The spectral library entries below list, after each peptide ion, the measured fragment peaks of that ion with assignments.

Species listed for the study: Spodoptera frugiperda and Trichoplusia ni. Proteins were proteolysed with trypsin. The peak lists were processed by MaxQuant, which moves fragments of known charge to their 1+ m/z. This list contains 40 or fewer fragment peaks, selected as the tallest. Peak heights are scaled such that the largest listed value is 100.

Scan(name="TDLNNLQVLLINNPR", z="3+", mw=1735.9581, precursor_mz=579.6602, peak_mz=[726.427, 613.342, 355.070, 357.067, 839.511, 500.259, 938.586, 558.252, 178.211, 239.094, 272.172, 898.465, 881.440, 299.061, 654.313, 255.146, 475.001, 241.091, 799.400, 782.375, 386.211, 417.036, 671.338, 342.178, 800.386, 420.993, 221.084, 175.119, 149.044, 199.180, 317.174, 783.363, 285.011, 562.316, 864.413, 136.076, 563.298, 1122.107, 708.465, 167.056], height=[100, 85, 82, 81, 76, 53, 33, 24, 23, 19, 18, 17, 15, 15, 15, 14, 10, 9, 8, 8, 7, 7, 7, 7, 7, 6, 6, 6, 6, 6, 6, 5, 5, 5, 5, 5, 5, 5, 4, 4], ion=["y6", "y5", "", "", "y7", "y4", "y8", "b5", "", "", "y2", "b8", "b8-NH3", "", "b6-NH3", "y2-NH3", "", "", "b7", "b7-NH3", "y3", "", "b6", "int(LNN)", "", "", "", "y1", "", "", "", "", "", "", "", "", "", "", "", ""])
Confidence in the match: 0.99

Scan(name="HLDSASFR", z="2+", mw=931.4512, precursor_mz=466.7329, peak_mz=[682.316, 795.401, 932.460, 223.156, 567.290, 251.151, 175.119, 914.445, 348.166, 178.135, 305.163, 665.293, 704.374, 392.194, 611.282, 664.310, 138.067, 129.102, 178.213, 366.179, 480.259, 206.129, 593.272, 777.389, 158.093, 120.081, 159.092, 363.024, 805.381, 361.138, 240.099], height=[100, 76, 63, 46, 39, 35, 11, 7, 6, 5, 4, 4, 4, 4, 4, 4, 4, 3, 3, 3, 3, 2, 2, 2, 2, 2, 1, 1, 1, 1, 1], ion=["y6", "y7", "parent", "a2", "y5", "b2", "y1", "", "b3-H2O", "", "y2-NH3", "y6-NH3", "", "y3-NH3", "b6", "y6-H2O", "", "", "", "b3", "y4", "", "b6-H2O", "y7-H2O", "y1-NH3", "imm. F", "", "", "", "int(DSAS)", ""])
Confidence in the match: 0.99

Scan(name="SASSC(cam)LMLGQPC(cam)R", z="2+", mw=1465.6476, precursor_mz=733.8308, peak_mz=[861.409, 617.283, 432.203, 730.366, 974.486, 1134.524, 178.212, 159.076, 175.119, 1135.503, 1221.542, 560.259, 935.458, 1309.588, 961.463, 415.177, 592.716, 246.108, 190.649, 265.260, 160.435, 128.743, 121.642], height=[100, 84, 72, 67, 51, 27, 26, 11, 11, 10, 9, 9, 9, 8, 8, 7, 6, 6, 5, 5, 5, 5, 4], ion=["y7", "y5", "y3", "y6", "y8", "y9", "", "b2", "y1", "", "y10", "y4", "", "", "", "y3-NH3", "", "b3", "", "", "", "", ""])
Confidence in the match: 0.99

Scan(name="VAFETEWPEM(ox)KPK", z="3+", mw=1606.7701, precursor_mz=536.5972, peak_mz=[745.393, 931.472, 681.394, 1161.563, 1437.674, 159.092, 143.118, 1508.711, 1290.604, 171.113, 277.118, 120.081, 502.234, 1060.515, 249.124, 1097.565, 867.473, 1272.595, 191.118, 648.346, 244.166, 360.151, 219.113, 507.210, 231.098, 519.297, 378.166, 489.200, 1373.679, 1444.712, 560.236, 914.445, 374.139, 299.062, 342.130, 727.382, 417.176, 688.318, 438.235, 665.295], height=[100, 38, 28, 27, 24, 21, 20, 20, 15, 15, 13, 13, 12, 10, 9, 9, 9, 7, 7, 7, 7, 6, 5, 5, 5, 5, 5, 5, 5, 5, 5, 4, 4, 4, 4, 4, 4, 4, 4, 4], ion=["y6", "y7", "y6-CH4SO", "y9", "y11", "imm. W", "a2", "y12", "y10", "b2", "int(FE)", "imm. F", "int(PEM(ox)K)", "y8", "int(FE-CO)", "y9-CH4SO", "y7-CH4SO", "y10-H2O", "int(AF-CO)", "y5", "y2", "", "int(AF)", "int(FETE)", "int(ET)", "y4", "int(FET)", "", "y11-CH4SO", "y12-CH4SO", "", "y7-NH3", "int(PEM(ox))", "", "", "y6-H2O", "int(TEW)", "", "", ""])
Confidence in the match: 0.99

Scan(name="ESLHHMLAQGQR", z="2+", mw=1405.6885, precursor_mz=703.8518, peak_mz=[940.485, 803.420, 356.146, 694.852, 672.378, 178.235, 695.342, 439.232, 227.103, 559.294, 539.276, 470.745, 953.490, 467.225, 644.352, 1407.040, 1077.549, 175.120, 224.279, 269.815, 256.946, 237.931, 226.663, 225.907, 215.390, 159.216, 184.995, 156.469, 151.731, 144.648], height=[100, 72, 36, 36, 34, 27, 24, 13, 12, 12, 11, 10, 10, 10, 10, 7, 7, 7, 6, 6, 6, 6, 6, 6, 6, 5, 5, 5, 5, 5], ion=["y8", "y7", "", "parent-H2O^2", "y6", "", "parent-NH3^2", "a4", "", "y5", "y9^2", "y8^2", "", "b4", "", "", "y9", "y1", "", "", "", "", "", "", "", "", "", "", "", ""])
Confidence in the match: 0.99